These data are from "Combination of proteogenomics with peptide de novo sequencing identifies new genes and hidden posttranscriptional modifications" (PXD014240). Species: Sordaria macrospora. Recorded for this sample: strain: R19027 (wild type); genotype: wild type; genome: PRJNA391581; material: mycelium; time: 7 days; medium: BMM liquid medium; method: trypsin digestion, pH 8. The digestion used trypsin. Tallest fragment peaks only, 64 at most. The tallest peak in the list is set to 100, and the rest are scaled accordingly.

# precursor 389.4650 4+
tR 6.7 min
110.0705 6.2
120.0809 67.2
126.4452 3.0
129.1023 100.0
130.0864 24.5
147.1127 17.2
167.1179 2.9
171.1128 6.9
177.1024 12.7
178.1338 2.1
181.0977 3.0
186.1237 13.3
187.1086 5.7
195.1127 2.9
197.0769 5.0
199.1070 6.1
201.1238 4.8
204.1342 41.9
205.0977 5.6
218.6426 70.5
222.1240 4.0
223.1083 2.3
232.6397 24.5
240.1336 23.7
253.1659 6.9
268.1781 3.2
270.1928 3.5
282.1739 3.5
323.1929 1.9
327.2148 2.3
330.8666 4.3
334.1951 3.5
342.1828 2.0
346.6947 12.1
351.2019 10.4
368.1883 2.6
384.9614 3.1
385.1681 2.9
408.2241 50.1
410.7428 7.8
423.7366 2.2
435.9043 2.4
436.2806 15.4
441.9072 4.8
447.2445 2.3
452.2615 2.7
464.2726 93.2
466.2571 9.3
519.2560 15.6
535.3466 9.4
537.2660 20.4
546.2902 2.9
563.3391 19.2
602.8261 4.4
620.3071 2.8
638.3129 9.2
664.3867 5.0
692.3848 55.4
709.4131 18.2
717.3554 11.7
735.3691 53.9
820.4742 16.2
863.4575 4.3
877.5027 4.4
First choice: IRGHVEKPTEGFGK
Assignment confidence: high, 99%
Not ruled out: none
Mass error: -0.3 ppm | Intensity explained: 81% | Bond coverage: 12 of 13 | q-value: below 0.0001 | Protein: Ribulose-phosphate 3-epimerase (SMACR_00452, A0A8S8ZUJ6) | Position in protein: 57-70 | Order not fixed by the main ion series: I1-R2
Peak identities:
110.07,imm(H)
120.08,imm(F)
129.10,y1-H2O
130.09,y1-NH3
147.11,y1
171.11,int PT-CO
177.10,int GF-CO
181.10,int PT-H2O
186.12,y2-H2O
187.11,y2-NH3
199.11,int PT
204.13,y2
205.10,int GF
232.64,b4^2+
253.17,b2-NH3
270.19,b2
282.17,b5^2+
327.21,b3
346.69,b6^2+
351.20,y3
368.19,y7^2+
384.96,p-H2O^4+
408.22,y4
410.74,b7^2+
436.28,a4
447.24,b4-NH3
464.27,b4
519.26,y5-H2O
535.35,a5
537.27,y5
546.29,y10^2+
563.34,b5
602.83,b11^2+
620.31,y6-H2O
638.31,y6
664.39,a6
692.38,b6
717.36,y7-H2O
735.37,y7
820.47,b7
863.46,y8